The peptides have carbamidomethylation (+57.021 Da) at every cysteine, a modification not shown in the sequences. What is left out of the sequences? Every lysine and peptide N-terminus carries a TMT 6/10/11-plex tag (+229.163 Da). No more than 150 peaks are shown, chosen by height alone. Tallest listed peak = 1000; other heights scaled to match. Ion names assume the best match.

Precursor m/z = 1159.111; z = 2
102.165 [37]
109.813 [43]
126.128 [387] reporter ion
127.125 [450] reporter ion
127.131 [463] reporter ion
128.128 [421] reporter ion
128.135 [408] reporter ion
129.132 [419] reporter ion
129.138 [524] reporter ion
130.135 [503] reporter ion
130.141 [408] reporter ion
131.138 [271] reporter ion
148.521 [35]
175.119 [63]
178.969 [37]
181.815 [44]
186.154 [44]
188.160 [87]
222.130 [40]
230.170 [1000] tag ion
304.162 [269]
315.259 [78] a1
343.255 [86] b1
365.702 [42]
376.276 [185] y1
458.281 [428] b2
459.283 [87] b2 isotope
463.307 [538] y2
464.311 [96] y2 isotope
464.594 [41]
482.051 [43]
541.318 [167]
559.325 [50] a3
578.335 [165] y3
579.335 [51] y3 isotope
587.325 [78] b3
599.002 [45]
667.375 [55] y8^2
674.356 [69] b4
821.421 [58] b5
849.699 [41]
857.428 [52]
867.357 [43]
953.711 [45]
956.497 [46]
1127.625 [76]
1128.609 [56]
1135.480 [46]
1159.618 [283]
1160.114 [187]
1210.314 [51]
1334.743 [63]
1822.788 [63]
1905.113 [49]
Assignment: LDESFYGPEKDDSK [0.99]
Mods: only the fixed ones
Bond coverage: 9 of 13
Observed mass: 2316.207 Da

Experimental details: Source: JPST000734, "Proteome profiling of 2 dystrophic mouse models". The analysed material came from Mus musculus. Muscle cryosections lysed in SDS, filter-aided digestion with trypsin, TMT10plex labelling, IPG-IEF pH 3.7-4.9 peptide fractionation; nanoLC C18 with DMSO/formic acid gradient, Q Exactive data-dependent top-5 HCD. The sample: strain: C57BL/6 background; material: tibialis anterior muscle; health: mixed: healthy and Duchenne muscular dystrophy models; time: 80 weeks of age; multiplexed genotypes: wild type, mdx, mdx52 (3 mice each); fraction: IEF fraction 22. enzyme=trypsin. Acquisition: HCD on Q Exactive.